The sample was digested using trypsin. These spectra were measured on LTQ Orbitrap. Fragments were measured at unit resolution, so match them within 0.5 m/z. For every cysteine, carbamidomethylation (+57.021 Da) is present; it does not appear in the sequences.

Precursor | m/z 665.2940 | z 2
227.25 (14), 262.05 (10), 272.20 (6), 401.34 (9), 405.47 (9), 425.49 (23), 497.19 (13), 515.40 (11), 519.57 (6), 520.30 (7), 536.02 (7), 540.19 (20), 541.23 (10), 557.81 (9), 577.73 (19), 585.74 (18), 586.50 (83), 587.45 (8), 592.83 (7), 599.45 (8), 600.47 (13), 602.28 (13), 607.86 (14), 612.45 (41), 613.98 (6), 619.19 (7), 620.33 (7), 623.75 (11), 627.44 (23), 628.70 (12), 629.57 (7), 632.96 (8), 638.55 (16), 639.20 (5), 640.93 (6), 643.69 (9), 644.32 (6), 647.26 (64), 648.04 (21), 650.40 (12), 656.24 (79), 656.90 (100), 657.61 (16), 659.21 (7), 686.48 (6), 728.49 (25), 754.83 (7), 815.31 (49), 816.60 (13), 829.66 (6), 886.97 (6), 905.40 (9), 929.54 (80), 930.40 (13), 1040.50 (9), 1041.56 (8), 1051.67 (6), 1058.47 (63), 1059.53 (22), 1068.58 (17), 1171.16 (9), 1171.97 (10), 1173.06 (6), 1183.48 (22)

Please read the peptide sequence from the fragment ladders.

Converting the precursor at m/z 665.2940 (2+) to neutral mass gives 1328.573 Da.

Take water plus a proton (19.018) as the start and read the y series from the C-terminus:
y2 262.05: +243.03 = tentatively D + K/Q, or E + N, or G + W, or R + S, order unknown
y3 425.49: +163.44 = Y
y4 540.19: +114.70 = D
y5 627.44: +87.25 = S
y6 728.49: +101.05 = T
y7 815.31: +86.82 = S
y8 929.54: +114.23 = N
y9 1058.47: +128.93 = E
MH+ exceeds the last y ion by 271.11, corresponding to tentatively D + R, order unknown

Beginning at a proton (1.007), read the b ions from the N-terminus:
b ion 272.20: +271.19 = tentatively D + R, order unknown
b ion 401.34: +129.14 = E
b ion 515.40: +114.06 = N
b ion 602.28: +86.88 = S
b ion 905.40: +303.12 = tentatively F + R, or M(+15.99) + R, order unknown
b ion 1068.58: +163.18 = Y
b ion 1183.48: +114.90 = D
From the end of the b ladder to the whole peptide (MH+, less water): 128.09 = K/Q

Partial sequence: [271.19 Da]ENSTSDYD(K/Q).

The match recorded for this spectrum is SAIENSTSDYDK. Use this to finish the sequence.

271.19 = SAI (calculated 271.153)
The peptide's calculated mass is 1328.573 Da.

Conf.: very strong
Interpreted peaks: 262.05 y2+; 272.20 b3+; 401.34 b4+; 425.49 y3+; 497.19 b5-H2O+; 515.40 b5+; 540.19 y4+; 586.50 y10++; 602.28 b6+; 627.44 y5+; 656.24 parent-H2O++; 686.48 b7-NH3+; 728.49 y6+; 815.31 y7+; 905.40 b9+; 929.54 y8+; 930.40 y8+ iso1; 1040.50 y9-H2O+ or a10+; 1051.67 b10-NH3+; 1058.47 y9+; 1059.53 y9+ iso1; 1068.58 b10+; 1183.48 b11+